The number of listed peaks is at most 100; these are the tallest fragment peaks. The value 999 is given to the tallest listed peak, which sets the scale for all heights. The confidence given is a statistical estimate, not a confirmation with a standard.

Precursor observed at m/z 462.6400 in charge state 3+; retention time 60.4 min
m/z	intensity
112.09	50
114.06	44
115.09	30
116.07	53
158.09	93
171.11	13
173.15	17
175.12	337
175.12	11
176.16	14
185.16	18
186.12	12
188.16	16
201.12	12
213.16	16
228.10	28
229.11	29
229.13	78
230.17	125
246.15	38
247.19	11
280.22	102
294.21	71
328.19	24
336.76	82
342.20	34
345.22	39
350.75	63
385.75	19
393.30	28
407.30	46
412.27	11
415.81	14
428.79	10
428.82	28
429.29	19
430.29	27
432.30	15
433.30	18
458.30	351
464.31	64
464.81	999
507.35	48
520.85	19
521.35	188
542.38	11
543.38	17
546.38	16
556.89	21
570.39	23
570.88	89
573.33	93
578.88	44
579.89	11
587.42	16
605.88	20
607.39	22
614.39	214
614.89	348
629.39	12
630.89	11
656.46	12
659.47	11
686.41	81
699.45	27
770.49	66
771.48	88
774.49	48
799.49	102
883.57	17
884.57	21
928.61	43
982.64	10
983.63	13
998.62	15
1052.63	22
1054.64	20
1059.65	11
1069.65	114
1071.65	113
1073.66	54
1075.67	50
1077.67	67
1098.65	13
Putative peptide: (tmt)-K(tmt)LLDIVAR
ID confidence: 0.99
Modifications: a TMT 6/10/11-plex tag on the N-terminus and a TMT 6/10/11-plex tag on K1 | Theoretical neutral mass: 1384.9172 Da | Precursor neutral mass: 1384.898 Da | Order not fixed by the main ion series: none
Assignments: 112.09: imm. R-17, 158.09: y1-17, 171.11: int(VA), 175.12: y1, 185.16: int(IV-28), 201.12: int(LD-28), 213.16: int(IV), 229.11: int(LD), 229.13: y2-17, 230.17: cleaved tag, 246.15: y2, 294.21: b1^2+, 328.19: y3-17, 342.20: int(LLD), 345.22: y3, 350.75: b2^2+, 407.30: b3^2+, 458.30: y4, 464.81: b4^2+, 521.35: b5^2+, 570.88: b6^2+, 573.33: y5, 587.42: b1, 686.41: y6, 799.49: y7, 928.61: b4

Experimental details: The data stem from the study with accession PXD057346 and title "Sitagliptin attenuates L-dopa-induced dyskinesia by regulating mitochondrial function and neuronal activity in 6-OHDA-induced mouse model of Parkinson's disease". The specimen is from Mus musculus. Conditions of this sample: run type: fraction series; material: striatum; mixed conditions: vehicle + L-dopa and sitagliptin + L-dopa; fraction: fraction 09. Digestion: trypsin. Fragmentation was carried out by HCD, with Orbitrap Exploris 240 as the instrument.